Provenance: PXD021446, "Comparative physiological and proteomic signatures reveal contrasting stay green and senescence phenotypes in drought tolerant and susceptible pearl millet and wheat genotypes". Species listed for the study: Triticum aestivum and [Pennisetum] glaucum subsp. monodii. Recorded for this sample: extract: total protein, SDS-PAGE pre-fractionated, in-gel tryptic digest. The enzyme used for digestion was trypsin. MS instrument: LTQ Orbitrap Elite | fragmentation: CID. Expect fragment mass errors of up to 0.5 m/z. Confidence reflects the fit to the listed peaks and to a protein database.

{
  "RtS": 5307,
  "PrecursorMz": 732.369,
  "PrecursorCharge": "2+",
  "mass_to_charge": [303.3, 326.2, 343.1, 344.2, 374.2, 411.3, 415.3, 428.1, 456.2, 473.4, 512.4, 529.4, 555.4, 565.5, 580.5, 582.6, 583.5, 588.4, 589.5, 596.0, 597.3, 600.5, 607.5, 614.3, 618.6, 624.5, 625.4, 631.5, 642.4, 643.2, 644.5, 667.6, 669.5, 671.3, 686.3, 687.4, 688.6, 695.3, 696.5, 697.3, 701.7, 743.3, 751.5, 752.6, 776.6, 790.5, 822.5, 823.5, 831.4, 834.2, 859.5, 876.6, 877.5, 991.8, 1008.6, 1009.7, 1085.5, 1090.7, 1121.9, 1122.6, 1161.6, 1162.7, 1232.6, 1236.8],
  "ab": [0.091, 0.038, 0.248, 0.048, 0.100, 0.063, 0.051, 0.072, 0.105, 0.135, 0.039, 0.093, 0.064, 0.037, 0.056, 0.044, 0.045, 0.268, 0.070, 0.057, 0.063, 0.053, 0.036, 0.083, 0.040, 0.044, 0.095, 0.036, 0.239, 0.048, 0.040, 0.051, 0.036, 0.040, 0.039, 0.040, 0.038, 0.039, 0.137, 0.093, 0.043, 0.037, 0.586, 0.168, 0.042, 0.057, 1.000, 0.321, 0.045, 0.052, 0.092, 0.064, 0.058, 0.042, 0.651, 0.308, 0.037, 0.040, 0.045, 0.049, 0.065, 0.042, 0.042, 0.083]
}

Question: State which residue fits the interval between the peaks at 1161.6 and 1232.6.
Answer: For a gap of 71.0, the match is alanine (A), with residue mass 71.0.

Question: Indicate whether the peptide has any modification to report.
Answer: No.

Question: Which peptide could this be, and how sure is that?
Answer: {"LNDLWAYDVAAGR": "near certain"}

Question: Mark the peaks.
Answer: {"y3+": 303.3, "b3-NH3+": 326.2, "b3+": 343.1, "y4+": 374.2, "b4+": 456.2, "y5+": 473.4, "y6+": 588.4, "y6+ isotope": 589.5, "a5+": 614.3, "b5-H2O+": 624.5, "b5-NH3+": 625.4, "b5+": 642.4, "b5+ isotope": 643.2, "b6-NH3+": 696.5, "y7+": 751.5, "y7+ isotope": 752.6, "y8+": 822.5, "y8+ isotope": 823.5, "b7-NH3+": 859.5, "b7+": 876.6, "y9+": 1008.6, "y9+ isotope": 1009.7, "b9+": 1090.7, "b10+": 1161.6, "b10+ isotope": 1162.7, "b11+": 1232.6, "y11+": 1236.8}